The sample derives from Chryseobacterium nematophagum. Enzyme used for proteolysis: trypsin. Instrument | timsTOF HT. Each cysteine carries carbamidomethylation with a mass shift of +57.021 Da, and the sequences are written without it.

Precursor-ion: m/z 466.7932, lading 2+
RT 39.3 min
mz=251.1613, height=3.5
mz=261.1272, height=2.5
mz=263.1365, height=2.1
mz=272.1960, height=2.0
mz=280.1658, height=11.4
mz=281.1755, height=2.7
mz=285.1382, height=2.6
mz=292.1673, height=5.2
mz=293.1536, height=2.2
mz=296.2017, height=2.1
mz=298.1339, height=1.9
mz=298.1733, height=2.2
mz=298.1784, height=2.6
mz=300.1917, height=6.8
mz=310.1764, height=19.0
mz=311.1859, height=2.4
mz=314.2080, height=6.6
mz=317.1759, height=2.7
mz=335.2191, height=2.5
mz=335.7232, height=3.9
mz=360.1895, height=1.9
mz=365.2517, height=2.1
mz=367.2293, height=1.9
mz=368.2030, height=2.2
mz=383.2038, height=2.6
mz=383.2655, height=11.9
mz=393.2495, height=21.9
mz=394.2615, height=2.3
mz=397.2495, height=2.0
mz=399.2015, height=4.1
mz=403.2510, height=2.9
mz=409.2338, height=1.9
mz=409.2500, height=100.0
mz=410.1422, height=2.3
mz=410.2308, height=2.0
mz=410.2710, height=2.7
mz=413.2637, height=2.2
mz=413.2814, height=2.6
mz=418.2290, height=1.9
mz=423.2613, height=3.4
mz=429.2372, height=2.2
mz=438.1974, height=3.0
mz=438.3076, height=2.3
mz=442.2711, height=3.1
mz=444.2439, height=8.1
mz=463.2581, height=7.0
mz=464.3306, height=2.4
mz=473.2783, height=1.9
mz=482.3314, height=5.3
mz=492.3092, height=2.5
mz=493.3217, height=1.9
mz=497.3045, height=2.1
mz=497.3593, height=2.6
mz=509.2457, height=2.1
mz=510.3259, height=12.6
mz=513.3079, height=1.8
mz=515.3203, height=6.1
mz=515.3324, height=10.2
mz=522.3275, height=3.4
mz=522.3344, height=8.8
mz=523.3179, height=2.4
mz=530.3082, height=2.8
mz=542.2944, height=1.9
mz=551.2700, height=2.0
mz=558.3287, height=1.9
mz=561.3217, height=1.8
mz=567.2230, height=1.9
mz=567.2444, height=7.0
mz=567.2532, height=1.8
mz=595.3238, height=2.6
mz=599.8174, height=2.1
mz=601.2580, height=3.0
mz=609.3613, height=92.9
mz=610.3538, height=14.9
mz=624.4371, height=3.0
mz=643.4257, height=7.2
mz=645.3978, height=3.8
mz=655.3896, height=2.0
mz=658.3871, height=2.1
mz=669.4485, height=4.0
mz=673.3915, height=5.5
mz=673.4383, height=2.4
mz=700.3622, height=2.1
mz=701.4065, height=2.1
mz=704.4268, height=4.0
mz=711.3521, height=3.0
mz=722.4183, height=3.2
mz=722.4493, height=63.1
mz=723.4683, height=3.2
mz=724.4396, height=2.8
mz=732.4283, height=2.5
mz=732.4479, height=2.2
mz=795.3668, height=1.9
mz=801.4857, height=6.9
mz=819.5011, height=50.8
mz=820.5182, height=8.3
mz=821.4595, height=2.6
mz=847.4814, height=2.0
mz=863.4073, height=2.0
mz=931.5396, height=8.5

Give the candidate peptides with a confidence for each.
1) IPISIVYK 0.99

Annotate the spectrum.
PIS-18 internal = 280.1658; y2-18 = 292.1673; y2-17 = 293.1536; PIS internal = 298.1784; SIV internal = 300.1917; y2 = 310.1764; ISI internal = 314.2080; b4-18 = 393.2495; y3 = 409.2500; SIVY internal = 463.2581; y4 = 522.3275; y5 = 609.3613; PISIVY internal = 673.3915; y6-18 = 704.4268; y6 = 722.4493; y7-18 = 801.4857; y7 = 819.5011

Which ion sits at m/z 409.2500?
m/z 409.2500 corresponds to y3, i.e. the last 3 residues (VYK), charge 1+.

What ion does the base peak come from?
The ion observed at m/z 409.2500 is y3. It represents the last 3 residues (VYK), charge 1+.